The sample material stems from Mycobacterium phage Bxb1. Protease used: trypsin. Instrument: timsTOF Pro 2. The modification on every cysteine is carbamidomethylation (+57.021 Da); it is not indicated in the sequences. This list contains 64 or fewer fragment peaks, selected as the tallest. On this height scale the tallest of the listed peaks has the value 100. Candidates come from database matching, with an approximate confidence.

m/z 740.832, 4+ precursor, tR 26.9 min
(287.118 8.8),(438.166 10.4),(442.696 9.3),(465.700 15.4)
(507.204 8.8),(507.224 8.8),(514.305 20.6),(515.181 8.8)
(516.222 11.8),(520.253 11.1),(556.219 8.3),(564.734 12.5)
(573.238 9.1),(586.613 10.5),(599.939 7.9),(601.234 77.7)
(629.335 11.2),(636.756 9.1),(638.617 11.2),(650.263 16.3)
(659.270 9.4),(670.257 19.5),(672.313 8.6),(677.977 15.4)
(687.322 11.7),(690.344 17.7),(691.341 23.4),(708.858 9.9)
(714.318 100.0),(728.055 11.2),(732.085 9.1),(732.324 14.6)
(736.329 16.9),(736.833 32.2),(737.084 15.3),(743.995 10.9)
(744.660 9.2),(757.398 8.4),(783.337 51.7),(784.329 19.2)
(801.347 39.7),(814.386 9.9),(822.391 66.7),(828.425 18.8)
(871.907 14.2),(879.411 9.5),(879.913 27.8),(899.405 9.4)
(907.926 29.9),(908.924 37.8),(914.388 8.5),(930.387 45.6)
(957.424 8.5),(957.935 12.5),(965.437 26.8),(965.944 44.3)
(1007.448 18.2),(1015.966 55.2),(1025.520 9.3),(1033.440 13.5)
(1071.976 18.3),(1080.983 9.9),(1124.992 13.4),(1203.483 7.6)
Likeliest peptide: NHEGYLSETDGNYTYM[Oxidation]LQAQDPNRK
Probability correct: 99%
Formula: C125H186N36O46S | Monoisotopic mass: 2959.3043 Da | Intensity explained: 65% | Bond coverage: 14 of 24 | Species: Mycobacterium phage | Precursor neutral mass: 2959.299 Da
Marked peaks:
ion	m/z
y4	514.31
y5	629.34
y6	757.40
y7	828.43
y11++	690.34
y13++	822.39
y14++	879.41
y14+++	586.61
y15++	907.93
y16++	965.44
y17++	1015.97
b4	438.17
b5	601.23
b6	714.32
b7	801.35
b8	930.39
b8++	465.70
b9++	516.22
b11	1203.48
b12++	659.27
y15-NH3++	899.41
y17-NH3++	1007.45
y18-NH3++	1071.98
b7-H2O	783.34
b7-NH3	784.33
b9-H2O++	507.22
b10-H2O++	564.73
b12-H2O++	650.26
a5	573.24
parent-H2O++++	736.33
y16++ isotope	965.94